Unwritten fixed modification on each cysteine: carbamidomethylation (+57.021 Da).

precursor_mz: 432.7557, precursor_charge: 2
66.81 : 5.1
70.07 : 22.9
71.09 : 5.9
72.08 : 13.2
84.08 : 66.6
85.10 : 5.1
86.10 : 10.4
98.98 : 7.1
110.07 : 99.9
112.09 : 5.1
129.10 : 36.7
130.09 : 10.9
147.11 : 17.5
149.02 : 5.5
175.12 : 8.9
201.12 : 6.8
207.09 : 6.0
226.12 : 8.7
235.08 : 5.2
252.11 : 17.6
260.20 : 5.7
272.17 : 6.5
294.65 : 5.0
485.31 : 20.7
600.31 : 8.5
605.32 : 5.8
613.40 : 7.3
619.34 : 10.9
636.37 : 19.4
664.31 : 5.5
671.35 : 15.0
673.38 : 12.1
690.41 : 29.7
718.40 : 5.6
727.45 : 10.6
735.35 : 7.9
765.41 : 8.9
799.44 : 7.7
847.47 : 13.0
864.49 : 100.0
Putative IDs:
* HNKPQIK [almost certain]
Formula: C38H65N13O10; Theoretical neutral mass: 863.4977 Da; Protein match: Pseudouridine synthase (rluB, A0ABY3ZAP9); Residues: 130-136; Measured neutral mass: 863.497 Da
Fragment ions:
66.81 : 5.1 ?
70.07 : 22.9 immonium P
71.09 : 5.9 ?
72.08 : 13.2 ?
84.08 : 66.6 immonium K-NH3
85.10 : 5.1 ?
86.10 : 10.4 immonium L/I
98.98 : 7.1 ?
110.07 : 99.9 immonium H
112.09 : 5.1 ?
129.10 : 36.7 y1-H2O
130.09 : 10.9 y1-NH3
147.11 : 17.5 y1
149.02 : 5.5 ?
175.12 : 8.9 ?
201.12 : 6.8 ?
207.09 : 6.0 ?
226.12 : 8.7 ?
235.08 : 5.2 b2-NH3
252.11 : 17.6 b2
260.20 : 5.7 y2
272.17 : 6.5 ?
294.65 : 5.0 b5-NH3²⁺
485.31 : 20.7 y4
600.31 : 8.5 ?
605.32 : 5.8 b5
613.40 : 7.3 y5
619.34 : 10.9 ?
636.37 : 19.4 ?
664.31 : 5.5 ?
671.35 : 15.0 ?
673.38 : 12.1 ?
690.41 : 29.7 a6
718.40 : 5.6 b6
727.45 : 10.6 y6
735.35 : 7.9 ?
765.41 : 8.9 ?
799.44 : 7.7 ?
847.47 : 13.0 ?
864.49 : 100.0 ?

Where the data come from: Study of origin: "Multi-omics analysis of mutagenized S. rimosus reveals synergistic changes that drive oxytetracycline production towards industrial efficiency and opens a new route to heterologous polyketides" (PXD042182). Organism(s): Streptomyces rimosus subsp. rimosus. Experimental condition: material: cells. enzyme=trypsin. The mass spectrometer used for acquisition was Q Exactive HF. Charge deconvolution was applied to those fragments whose charge was readable.